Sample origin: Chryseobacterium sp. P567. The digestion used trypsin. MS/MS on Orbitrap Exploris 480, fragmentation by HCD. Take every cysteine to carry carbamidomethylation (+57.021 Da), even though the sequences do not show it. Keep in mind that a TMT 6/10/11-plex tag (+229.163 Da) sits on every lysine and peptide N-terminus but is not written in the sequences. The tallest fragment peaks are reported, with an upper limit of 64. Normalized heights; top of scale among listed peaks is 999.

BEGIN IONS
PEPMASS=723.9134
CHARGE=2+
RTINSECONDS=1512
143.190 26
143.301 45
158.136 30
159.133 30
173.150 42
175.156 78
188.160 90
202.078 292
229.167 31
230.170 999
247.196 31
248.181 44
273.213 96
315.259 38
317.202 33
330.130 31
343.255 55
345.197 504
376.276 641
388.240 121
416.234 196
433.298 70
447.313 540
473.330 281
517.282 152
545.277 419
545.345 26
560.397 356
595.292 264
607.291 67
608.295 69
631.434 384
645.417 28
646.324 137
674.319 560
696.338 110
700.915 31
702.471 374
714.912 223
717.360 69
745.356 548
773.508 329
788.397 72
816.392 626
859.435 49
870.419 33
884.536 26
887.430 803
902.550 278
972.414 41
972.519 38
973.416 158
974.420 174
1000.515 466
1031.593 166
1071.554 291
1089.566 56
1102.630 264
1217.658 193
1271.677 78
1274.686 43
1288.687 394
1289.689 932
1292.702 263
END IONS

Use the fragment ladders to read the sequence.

Precursor (2+) at m/z 723.9134: neutral mass 1445.812 Da.

y series, C-terminal end first, starting from the mass of water plus a proton (19.018):
y1 376.276: +357.258 = K(+229.16)
y2 447.313: +71.037 = A
y3 560.397: +113.084 = L/I
y4 631.434: +71.037 = A
y5 702.471: +71.037 = A
y6 773.508: +71.037 = A
y7 902.550: +129.042 = E
y8 1031.593: +129.043 = E
y9 1102.630: +71.037 = A
From the end of the y ladder to the whole peptide (MH+): 344.19 = D with the terminal +229.16

Starting from a proton (1.007), the b series reads from the N-terminus:
b1 345.197: +344.190 = D with the terminal +229.16
b2 416.234: +71.037 = A
b3 545.277: +129.043 = E
b4 674.319: +129.042 = E
b5 745.356: +71.037 = A
b6 816.392: +71.036 = A
b7 887.430: +71.038 = A
b8 1000.515: +113.085 = L/I
b9 1071.554: +71.039 = A
Last b ion to MH+ minus water: 357.25 = K(+229.16)

The assignment is DAEEAAALAK, and calculation gives its mass as 1445.813 Da. Telling L from I takes more than these masses.

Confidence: 99%
Assignments: 230.170 = intact tag, 317.202 = a1, 330.130 = AEE internal, 345.197 = b1, 376.276 = y1, 388.240 = a2, 416.234 = b2, 447.313 = y2, 517.282 = a3, 545.277 = b3, 560.397 = y3, 631.434 = y4, 646.324 = a4, 674.319 = b4, 702.471 = y5, 714.912 = parent-H2O++, 717.360 = a5, 745.356 = b5, 773.508 = y6, 788.397 = a6, 816.392 = b6, 859.435 = a7, 884.536 = y7-H2O, 887.430 = b7, 902.550 = y7, 972.519 = a8, 1000.515 = b8, 1031.593 = y8, 1071.554 = b9, 1102.630 = y9